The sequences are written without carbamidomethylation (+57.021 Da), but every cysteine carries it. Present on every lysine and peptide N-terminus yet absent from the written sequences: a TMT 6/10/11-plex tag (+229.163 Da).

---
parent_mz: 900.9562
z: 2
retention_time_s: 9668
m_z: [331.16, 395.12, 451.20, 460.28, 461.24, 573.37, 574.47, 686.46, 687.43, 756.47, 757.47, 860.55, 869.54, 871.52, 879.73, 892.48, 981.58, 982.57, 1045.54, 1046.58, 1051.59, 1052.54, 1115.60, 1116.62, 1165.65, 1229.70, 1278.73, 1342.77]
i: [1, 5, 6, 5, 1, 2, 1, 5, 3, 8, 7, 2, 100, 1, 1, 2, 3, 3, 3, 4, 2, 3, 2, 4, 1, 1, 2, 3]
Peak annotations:
y6+	756.47
y7+ +D	871.52
y9+ +PM(ox)	1115.60
b2+ +DD	460.28
b3+ +I	573.37
b4+ +L	686.46
b7+ +PM(ox)D	1045.54
b2+ isotope	461.24
Top hit: DDILPM(ox)DLGTFYR
Certainty: probable
Lower-ranked matches: nothing close
Modified residues: oxidation on M6
Molecular formula: C78[13C]4H126N17[15N]O25S
Cleavages seen: 5 of 12
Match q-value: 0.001
Protein: Autophagy-related protein 13 (ATG13, O75143)
Taxon: Homo sapiens
Order not shown by the fragments: D1-D2, P5-M6, L8-R13

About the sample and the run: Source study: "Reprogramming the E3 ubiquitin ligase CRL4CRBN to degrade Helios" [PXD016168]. Sample species: Homo sapiens. Conditions of this sample: run type: fraction series; strain: Jurkat; material: cells; health: T-cell acute lymphoblastic leukemia cell line; time: 4 hours; tmt channels: vehicle (DMSO) x3, ALV1 1 µM, ALV2 1 µM; fraction: 22. The digest was prepared with trypsin. Run on Orbitrap Fusion Lumos, fragmented with CID. Fragment m/z values are accurate only to about 0.5.